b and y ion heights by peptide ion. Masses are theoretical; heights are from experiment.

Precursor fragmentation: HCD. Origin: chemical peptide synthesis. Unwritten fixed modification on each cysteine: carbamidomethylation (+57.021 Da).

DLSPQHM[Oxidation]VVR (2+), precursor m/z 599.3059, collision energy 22
175.1190; 6.4% (y(1)) / 229.1183; 14.2% (b(2)) / 274.1874; 1.4% (y(2)) / 316.1503; 11.3% (b(3)) / 329.1787; 0.5% (y(5)++) / 373.2558; 2.1% (y(3)) / 393.2080; 0.8% (y(6)++) / 441.7343; 100.0% (y(7)++) / 485.2504; 65.0% (y(8)++) / 520.2912; 4.8% (y(4))
541.2617; 1.2% (b(5)) / 541.7924; 30.6% (y(9)++) / 657.3501; 8.1% (y(5)) / 678.3206; 2.9% (b(6)) / 785.4087; 2.1% (y(6)) / 825.3560; 1.2% (b(7)) / 882.4614; 24.3% (y(7)) / 924.4244; 1.1% (b(8)) / 969.4935; 7.1% (y(8)) / 1023.4928; 4.3% (b(9))

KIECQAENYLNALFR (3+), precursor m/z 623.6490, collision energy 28
175.1190; 5.0% (y(1)) / 242.1863; 2.9% (b(2)) / 310.6794; 2.2% (y(5)++) / 322.1874; 9.8% (y(2)) / 330.1627; 3.3% (b(5)++) / 365.6812; 3.4% (b(6)++) / 367.2214; 3.3% (y(6)++) / 371.2289; 6.9% (b(3)) / 430.2025; 3.5% (b(7)++) / 435.2714; 14.3% (y(3))
448.7531; 2.4% (y(7)++) / 487.2240; 9.0% (b(8)++) / 505.7745; 1.0% (y(8)++) / 506.3085; 23.7% (y(4)) / 531.2595; 4.0% (b(4)) / 568.7557; 30.1% (b(9)++) / 620.3515; 100.0% (y(5)) / 625.2977; 1.6% (b(10)++) / 659.3181; 9.0% (b(5)) / 682.3192; 2.0% (b(11)++)
717.8377; 5.6% (b(12)++) / 730.3552; 15.5% (b(6)) / 733.4355; 47.9% (y(6)) / 859.3978; 12.8% (b(7)) / 896.4988; 12.1% (y(7)) / 973.4407; 33.5% (b(8)) / 1010.5418; 12.5% (y(8)) / 1136.5040; 19.0% (b(9)) / 1139.5844; 2.9% (y(9)) / 1249.5881; 2.0% (b(10))

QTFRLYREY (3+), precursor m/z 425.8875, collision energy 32
182.0812; 38.0% (y(1)) / 230.1135; 0.9% (b(2)) / 311.1237; 2.0% (y(2)) / 405.2189; 4.7% (b(6)++) / 450.2403; 63.0% (y(6)++) / 467.2249; 42.8% (y(3)) / 483.2694; 0.9% (b(7)++) / 523.7745; 100.0% (y(7)++) / 547.7907; 4.1% (b(8)++) / 574.2984; 55.1% (y(8)++)
630.2882; 64.3% (y(4)) / 743.3723; 25.6% (y(5)) / 809.4304; 2.4% (b(6))

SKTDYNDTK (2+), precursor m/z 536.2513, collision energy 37
147.1128; 31.5% (y(1)) / 216.1343; 66.0% (b(2)) / 248.1605; 87.8% (y(2)) / 317.1819; 11.3% (b(3)) / 355.1612; 1.7% (b(6)++) / 363.1874; 23.0% (y(3)) / 432.2089; 9.3% (b(4)) / 477.2303; 25.3% (y(4)) / 492.7353; 5.1% (y(8)++) / 640.2937; 46.4% (y(5))
709.3151; 2.0% (b(6)) / 755.3206; 35.6% (y(6)) / 824.3421; 8.5% (b(7)) / 856.3683; 100.0% (y(7))

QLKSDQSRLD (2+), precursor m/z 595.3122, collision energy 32
242.1499; 6.6% (b(2)) / 403.2299; 2.5% (y(3)) / 474.7409; 36.5% (y(8)++) / 490.2620; 9.9% (y(4)) / 528.7935; 8.0% (b(9)++) / 531.2829; 8.7% (y(9)++) / 618.3206; 30.4% (y(5)) / 733.3475; 26.1% (y(6)) / 820.3795; 100.0% (y(7)) / 948.4745; 68.9% (y(8))
1061.5586; 3.6% (y(9))

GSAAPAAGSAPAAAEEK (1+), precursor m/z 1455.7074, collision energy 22
455.2249; 4.0% (b(6)) / 715.3621; 100.0% (y(7)) / 741.3526; 14.5% (b(10)) / 786.3992; 17.9% (y(8)) / 873.4312; 9.5% (y(9)) / 909.4424; 9.3% (b(12)) / 930.4527; 31.1% (y(10)) / 980.4796; 13.9% (b(13)) / 1001.4898; 15.4% (y(11)) / 1051.5167; 20.7% (b(14))
1169.5797; 72.5% (y(13)) / 1180.5593; 31.7% (b(15)) / 1240.6168; 12.7% (y(14)) / 1309.6019; 28.8% (b(16)) / 1311.6539; 7.6% (y(15))

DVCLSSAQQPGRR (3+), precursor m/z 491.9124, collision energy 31
175.1190; 5.2% (y(1)) / 215.1026; 8.1% (b(2)) / 243.1508; 0.7% (y(4)++) / 307.1801; 0.3% (y(5)++) / 371.2094; 1.3% (y(6)++) / 375.1333; 6.8% (b(3)) / 406.7279; 3.2% (y(7)++) / 450.2439; 10.6% (y(8)++) / 485.2943; 1.6% (y(4)) / 488.2173; 0.4% (b(4))
493.7599; 64.2% (y(9)++) / 550.3020; 43.9% (y(10)++) / 613.3528; 0.2% (y(5)) / 630.3173; 100.0% (y(11)++) / 679.8515; 0.3% (y(12)++) / 741.4114; 0.3% (y(6)) / 899.4806; 0.3% (y(8)) / 986.5126; 0.3% (y(9))

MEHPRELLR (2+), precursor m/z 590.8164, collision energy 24
175.1190; 20.6% (y(1)) / 392.2454; 7.8% (y(6)++) / 398.1493; 7.6% (b(3)) / 401.2871; 7.3% (y(3)) / 460.7749; 100.0% (y(7)++) / 530.3297; 3.6% (y(4)) / 780.3458; 7.4% (b(6)) / 783.4835; 6.6% (y(6)) / 1006.5139; 18.9% (b(8))

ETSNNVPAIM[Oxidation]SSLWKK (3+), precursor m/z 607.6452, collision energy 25
147.1128; 2.6% (y(1)) / 231.0975; 4.9% (b(2)) / 275.2078; 1.0% (y(2)) / 374.7213; 0.7% (y(6)++) / 432.1725; 0.5% (b(4)) / 448.2390; 2.5% (y(7)++) / 461.2871; 0.9% (y(3)) / 504.7810; 1.8% (y(8)++) / 540.2995; 2.6% (y(9)++) / 546.2155; 1.4% (b(5))
574.3712; 0.5% (y(4)) / 588.8259; 100.0% (y(10)++) / 638.3601; 29.3% (y(11)++) / 645.2839; 1.4% (b(6)) / 661.4032; 0.6% (y(5)) / 695.3816; 16.1% (y(12)++) / 748.4352; 2.6% (y(6)) / 752.4030; 9.6% (y(13)++) / 795.9191; 23.0% (y(14)++) / 813.3737; 0.7% (b(8))
846.4429; 2.2% (y(15)++) / 895.4706; 3.3% (y(7)) / 926.4578; 0.3% (b(9)) / 1008.5547; 0.7% (y(8)) / 1079.5918; 0.7% (y(9)) / 1176.6445; 8.3% (y(10))

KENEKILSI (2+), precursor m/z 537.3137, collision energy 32
132.1019; 22.7% (y(1)) / 219.1339; 100.0% (y(2)) / 258.1448; 8.3% (b(2)) / 315.1663; 0.7% (b(5)++) / 332.2180; 7.8% (y(3)) / 371.7083; 14.4% (b(6)++) / 372.1878; 9.1% (b(3)) / 428.2504; 20.3% (b(7)++) / 445.3021; 0.8% (y(4)) / 471.7664; 16.6% (b(8)++)
501.2303; 17.2% (b(4)) / 573.3970; 6.8% (y(5)) / 629.3253; 34.0% (b(5)) / 702.4396; 2.9% (y(6)) / 742.4094; 43.0% (b(6)) / 816.4825; 10.9% (y(7)) / 855.4935; 34.2% (b(7)) / 942.5255; 7.2% (b(8)) / 945.5251; 10.9% (y(8))

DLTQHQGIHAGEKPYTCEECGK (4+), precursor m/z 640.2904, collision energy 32
147.1128; 16.8% (y(1)) / 204.1343; 16.1% (y(2)) / 229.1183; 43.8% (b(2)) / 330.1660; 14.9% (b(3)) / 364.1649; 16.4% (y(3)) / 515.7569; 24.0% (b(9)++) / 555.9047; 20.8% (y(14)+++) / 572.2259; 27.4% (y(9)++) / 595.2834; 13.8% (b(5)) / 622.2501; 23.4% (y(5))
636.2734; 64.5% (y(10)++) / 700.9791; 100.0% (y(18)+++) / 708.3549; 14.0% (b(13)++) / 729.3054; 30.5% (y(12)++) / 743.6652; 16.7% (y(19)+++) / 764.8240; 53.8% (y(13)++) / 777.3478; 81.6% (y(20)+++) / 833.3534; 25.6% (y(14)++) / 883.3284; 31.3% (y(7)) / 893.4476; 21.1% (b(8))
918.4062; 16.1% (y(16)++) / 982.4355; 20.6% (y(17)++) / 1143.4446; 29.1% (y(9))